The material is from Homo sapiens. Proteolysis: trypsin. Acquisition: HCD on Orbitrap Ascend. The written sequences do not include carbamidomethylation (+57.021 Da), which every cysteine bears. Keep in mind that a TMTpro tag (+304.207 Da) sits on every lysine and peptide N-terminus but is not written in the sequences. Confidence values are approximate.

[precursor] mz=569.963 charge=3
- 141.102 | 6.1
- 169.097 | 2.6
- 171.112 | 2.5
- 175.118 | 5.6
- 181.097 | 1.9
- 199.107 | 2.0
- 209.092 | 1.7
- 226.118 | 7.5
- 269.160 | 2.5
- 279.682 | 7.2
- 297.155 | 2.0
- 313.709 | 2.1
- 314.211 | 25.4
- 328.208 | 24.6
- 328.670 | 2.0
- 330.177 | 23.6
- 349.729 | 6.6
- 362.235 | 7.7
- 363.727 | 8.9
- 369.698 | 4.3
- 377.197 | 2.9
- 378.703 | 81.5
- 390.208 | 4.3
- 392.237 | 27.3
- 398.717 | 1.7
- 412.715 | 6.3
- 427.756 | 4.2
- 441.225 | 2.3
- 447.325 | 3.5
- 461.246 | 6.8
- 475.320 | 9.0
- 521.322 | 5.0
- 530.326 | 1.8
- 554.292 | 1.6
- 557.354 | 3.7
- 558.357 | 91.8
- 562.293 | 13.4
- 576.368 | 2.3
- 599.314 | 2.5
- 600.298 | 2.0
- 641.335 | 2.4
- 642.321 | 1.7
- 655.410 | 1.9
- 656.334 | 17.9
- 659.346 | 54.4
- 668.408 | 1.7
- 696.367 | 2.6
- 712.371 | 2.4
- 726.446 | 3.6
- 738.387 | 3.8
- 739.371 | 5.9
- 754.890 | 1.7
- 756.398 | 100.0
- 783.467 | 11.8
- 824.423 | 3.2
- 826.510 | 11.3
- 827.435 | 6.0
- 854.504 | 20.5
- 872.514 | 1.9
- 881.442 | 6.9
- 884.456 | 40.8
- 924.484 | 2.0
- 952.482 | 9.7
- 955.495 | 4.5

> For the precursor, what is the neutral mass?
1706.867 Da, i.e. (m/z − 1.00728) × 3.

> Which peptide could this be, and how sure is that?
GLT[Phospho]PAGAPPTASGAR, probability 0.99

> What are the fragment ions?
mz,ion
141.10,internal PA-CO
169.10,internal PA
171.11,internal PT-CO
175.12,y1
181.10,internal PT-H2O
199.11,internal PT
226.12,internal PAG
297.16,internal PAGA
330.18,y7 2+
362.24,b1
369.70,y8-H2O 2+
378.70,y8 2+
390.21,y4
447.33,a2
461.25,y5
475.32,b2
558.36,b3-H3PO4
562.29,y6
641.34,y7-H2O
642.32,y7-NH3
655.41,b4-H3PO4
656.33,b3
659.35,y7
726.45,b5-H3PO4
738.39,y8-H2O
739.37,y8-NH3
756.40,y8
783.47,b6-H3PO4
824.42,b5
827.44,y9
854.50,b7-H3PO4
881.44,b6
884.46,y10
924.48,a7
952.48,b7
955.50,y11

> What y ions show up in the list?
y1, y4, y5, y6, y7, y8, y9, y10 and y11.

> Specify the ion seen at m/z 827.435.
The ion observed at m/z 827.435 is y9. It represents the last 9 residues (APPTASGAR), charge 1+.